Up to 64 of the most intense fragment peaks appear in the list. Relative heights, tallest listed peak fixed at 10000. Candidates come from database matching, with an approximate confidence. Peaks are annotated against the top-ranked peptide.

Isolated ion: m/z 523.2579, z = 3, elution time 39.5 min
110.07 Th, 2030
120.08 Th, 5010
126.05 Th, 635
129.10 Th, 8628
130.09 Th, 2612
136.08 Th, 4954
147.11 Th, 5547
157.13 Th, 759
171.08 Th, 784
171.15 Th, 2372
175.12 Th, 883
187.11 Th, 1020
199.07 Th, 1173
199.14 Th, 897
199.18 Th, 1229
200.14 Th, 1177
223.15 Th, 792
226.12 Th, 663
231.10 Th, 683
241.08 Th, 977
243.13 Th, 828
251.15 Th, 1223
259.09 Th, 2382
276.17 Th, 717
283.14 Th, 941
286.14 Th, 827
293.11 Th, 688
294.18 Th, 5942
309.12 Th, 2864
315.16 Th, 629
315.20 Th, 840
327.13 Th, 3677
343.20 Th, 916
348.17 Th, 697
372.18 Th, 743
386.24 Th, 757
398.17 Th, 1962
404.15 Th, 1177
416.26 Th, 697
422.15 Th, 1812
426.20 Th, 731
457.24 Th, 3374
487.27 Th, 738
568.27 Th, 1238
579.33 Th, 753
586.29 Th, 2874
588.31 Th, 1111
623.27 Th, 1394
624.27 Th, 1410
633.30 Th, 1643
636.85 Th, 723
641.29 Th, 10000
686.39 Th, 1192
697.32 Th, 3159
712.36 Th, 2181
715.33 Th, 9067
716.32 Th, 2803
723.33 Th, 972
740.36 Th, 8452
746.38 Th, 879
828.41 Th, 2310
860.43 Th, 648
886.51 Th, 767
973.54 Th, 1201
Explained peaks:
- y1 +K, 147.11
- y2 +F, 294.18
- y3 +Y, 457.24
- y4 +E, 586.29
- y5 +E, 715.33
- y6 +I, 828.41
- b2 +[Glu->pyro-Glu]-ES, 199.07
- b3 +Q, 327.13
- b4 +A, 398.17
- b6 +KD, 641.29
- b7 +V, 740.36
- y1-H2O, 129.10
- y1-NH3, 130.09
- y2-H2O, 276.17
- y4-H2O, 568.27
- y5-H2O, 697.32
- b3-H2O, 309.12
- b6-NH3, 624.27
- b7-NH3, 723.33
- a2, 171.08
- a7, 712.36
- internal AK, 200.14
- internal EE-CO, 231.10
- internal EE-H2O, 241.08
- internal IE, 243.13
- internal EE, 259.09
- internal EY, 293.11
- internal AKD, 315.16
- internal KDV, 343.20
- internal IEE, 372.18
- internal EEY-H2O, 404.15
- internal EEY, 422.15
- F immonium, 120.08
- Y immonium, 136.08
Leading candidate: [Glu->pyro-Glu]-ESQAKDVIEEYFK
Confidence in the match: fair, 75%
Observed mass: 1566.752 Da

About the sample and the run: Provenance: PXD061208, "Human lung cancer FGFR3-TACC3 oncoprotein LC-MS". Source species: Homo sapiens. Experimental condition: strain: A549; material: cell lysate immunoprecipitate; genotype: FGFR3 overexpression; extract: anti-FLAG immunoprecipitation. Proteins were cut into peptides with trypsin. The instrument was Orbitrap Exploris 480, and the fragmentation method was HCD.